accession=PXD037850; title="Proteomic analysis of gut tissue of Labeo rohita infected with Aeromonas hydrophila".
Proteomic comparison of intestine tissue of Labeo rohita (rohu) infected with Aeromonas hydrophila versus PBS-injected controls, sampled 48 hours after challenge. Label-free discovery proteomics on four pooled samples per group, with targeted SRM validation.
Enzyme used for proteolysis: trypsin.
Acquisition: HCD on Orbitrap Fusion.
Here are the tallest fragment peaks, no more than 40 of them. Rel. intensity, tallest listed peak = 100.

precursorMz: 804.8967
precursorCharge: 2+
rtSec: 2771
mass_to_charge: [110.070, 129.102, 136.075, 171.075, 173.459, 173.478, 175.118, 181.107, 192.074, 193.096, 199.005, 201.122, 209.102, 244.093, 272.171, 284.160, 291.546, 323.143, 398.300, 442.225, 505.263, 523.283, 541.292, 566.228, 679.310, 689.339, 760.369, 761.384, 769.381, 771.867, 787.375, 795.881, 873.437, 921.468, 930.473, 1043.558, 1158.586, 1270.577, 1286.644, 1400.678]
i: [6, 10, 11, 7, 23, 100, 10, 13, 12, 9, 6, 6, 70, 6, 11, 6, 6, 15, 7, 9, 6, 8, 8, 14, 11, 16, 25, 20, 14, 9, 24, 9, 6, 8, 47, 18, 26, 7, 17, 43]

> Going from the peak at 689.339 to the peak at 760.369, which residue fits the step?
Spacing 71.030 -> alanine (A), residue mass 71.037.

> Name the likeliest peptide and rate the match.
AHNQDLGLAGSC(cam)LPR
Assignment confidence: 0.99

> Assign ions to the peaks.
110.070	Imm-H
175.118	y1
181.107	a2
209.102	b2
244.093	internal-QD
272.171	y2
323.143	b3
566.228	b5
679.310	b6
689.339	y6
760.369	y7
769.381	y14 2+
795.881	precursor-H2O 2+
930.473	y9
1043.558	y10
1158.586	y11
1286.644	y12
1400.678	y13

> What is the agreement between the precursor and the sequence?
Compared with the calculated m/z (804.8992), the error amounts to -3.1 ppm.

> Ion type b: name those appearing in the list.
b2, b3, b5 and b6.

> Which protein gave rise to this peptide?
Collagen alpha-2(IV) chain-like protein (ROHU_029126, A0A498LX83), residues 1350 to 1364.